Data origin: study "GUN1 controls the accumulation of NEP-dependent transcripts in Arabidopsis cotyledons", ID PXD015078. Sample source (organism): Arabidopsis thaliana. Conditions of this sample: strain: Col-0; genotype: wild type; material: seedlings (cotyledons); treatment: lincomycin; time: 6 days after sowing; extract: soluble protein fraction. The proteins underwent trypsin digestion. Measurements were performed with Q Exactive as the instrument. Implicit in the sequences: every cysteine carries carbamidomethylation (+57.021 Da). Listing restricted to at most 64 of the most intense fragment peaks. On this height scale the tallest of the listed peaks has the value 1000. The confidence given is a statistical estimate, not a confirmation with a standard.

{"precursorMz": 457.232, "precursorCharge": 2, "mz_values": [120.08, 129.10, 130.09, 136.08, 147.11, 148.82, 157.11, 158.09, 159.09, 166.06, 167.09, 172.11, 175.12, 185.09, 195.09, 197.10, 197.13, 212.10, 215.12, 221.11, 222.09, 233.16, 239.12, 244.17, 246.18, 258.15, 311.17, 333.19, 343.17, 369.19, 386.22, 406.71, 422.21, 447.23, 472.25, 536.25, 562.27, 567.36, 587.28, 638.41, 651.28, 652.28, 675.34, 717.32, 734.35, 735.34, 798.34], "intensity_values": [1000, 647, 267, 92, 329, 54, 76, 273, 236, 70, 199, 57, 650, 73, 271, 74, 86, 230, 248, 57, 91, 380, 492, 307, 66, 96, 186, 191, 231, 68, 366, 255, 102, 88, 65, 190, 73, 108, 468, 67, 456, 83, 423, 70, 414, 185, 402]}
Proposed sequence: THLDNWK (confidence 99%)
Chemical formula: C41H60N12O12
Share of listed intensity explained: 28%
Cleavages seen: 6 of 6
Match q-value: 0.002
Neutral mass: 912.449 Da
Order taken from the database: none
Ion assignments:
129.10 y1-H2O
130.09 y1-NH3
147.11 y1
159.09 imm(W)
221.11 b2-H2O
239.12 b2
333.19 y2
406.71 y6 2+
447.23 y3
562.27 y4
675.34 y5